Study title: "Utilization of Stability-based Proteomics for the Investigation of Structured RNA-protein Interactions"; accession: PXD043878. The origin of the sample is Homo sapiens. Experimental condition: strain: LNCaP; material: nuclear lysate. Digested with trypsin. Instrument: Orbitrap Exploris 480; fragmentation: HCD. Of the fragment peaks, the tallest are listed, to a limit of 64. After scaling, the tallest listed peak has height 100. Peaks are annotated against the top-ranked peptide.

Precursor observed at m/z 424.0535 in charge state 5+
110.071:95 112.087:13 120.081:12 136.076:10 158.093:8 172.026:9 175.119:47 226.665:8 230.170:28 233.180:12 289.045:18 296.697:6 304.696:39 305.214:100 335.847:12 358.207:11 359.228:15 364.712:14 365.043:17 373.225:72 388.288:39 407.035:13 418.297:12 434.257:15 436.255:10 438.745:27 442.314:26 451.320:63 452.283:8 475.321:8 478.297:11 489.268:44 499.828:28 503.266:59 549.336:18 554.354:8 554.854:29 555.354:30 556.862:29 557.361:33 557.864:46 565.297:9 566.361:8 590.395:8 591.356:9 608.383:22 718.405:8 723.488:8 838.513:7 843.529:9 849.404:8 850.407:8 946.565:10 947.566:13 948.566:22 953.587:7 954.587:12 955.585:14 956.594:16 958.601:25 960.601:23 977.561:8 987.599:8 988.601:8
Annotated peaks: [(110.071, "immonium H"), (112.087, "immonium R-NH3"), (120.081, "immonium F"), (304.696, "b2++"), (305.214, "tag ion"), (335.847, "b5+++"), (364.712, "b3-NH3++"), (373.225, "b3++"), (438.745, "b4++"), (442.314, "y2++"), (451.320, "y1"), (452.283, "b1"), (499.828, "y3++"), (503.266, "b5++"), (591.356, "b2-NH3"), (608.383, "b2")]
Top candidate: (tmtpro)-FRHMEIDK(tmtpro)K(tmtpro), probability 0.99
Precursor mass error: -6.3 ppm
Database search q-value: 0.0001
Measured neutral mass: 2115.231 Da